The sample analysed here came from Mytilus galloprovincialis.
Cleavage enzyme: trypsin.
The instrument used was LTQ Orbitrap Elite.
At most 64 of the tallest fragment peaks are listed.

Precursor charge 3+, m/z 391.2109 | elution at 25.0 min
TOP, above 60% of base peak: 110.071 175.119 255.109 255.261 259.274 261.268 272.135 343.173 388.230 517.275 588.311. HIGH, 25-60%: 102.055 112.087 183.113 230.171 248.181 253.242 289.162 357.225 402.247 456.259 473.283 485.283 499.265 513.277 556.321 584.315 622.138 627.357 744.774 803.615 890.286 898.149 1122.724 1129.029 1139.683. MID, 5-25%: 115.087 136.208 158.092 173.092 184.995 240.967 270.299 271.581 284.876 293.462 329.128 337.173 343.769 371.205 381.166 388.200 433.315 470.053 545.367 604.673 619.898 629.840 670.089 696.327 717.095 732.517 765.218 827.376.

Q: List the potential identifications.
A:
* ADRLQAEVNR - 99%

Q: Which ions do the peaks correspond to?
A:
- y1, 175.119
- y2, 289.162
- y3, 388.230
- y4, 517.275
- y5, 588.311
- b3, 343.173
- b4, 456.259
- b5, 584.315
- y1-NH3, 158.092
- y2-NH3, 272.135
- y3-NH3, 371.205
- y4-H2O, 499.265
- a5, 556.321
- DRLQ internal, 513.277
- imm. E, 102.055
- imm. R-NH3, 112.087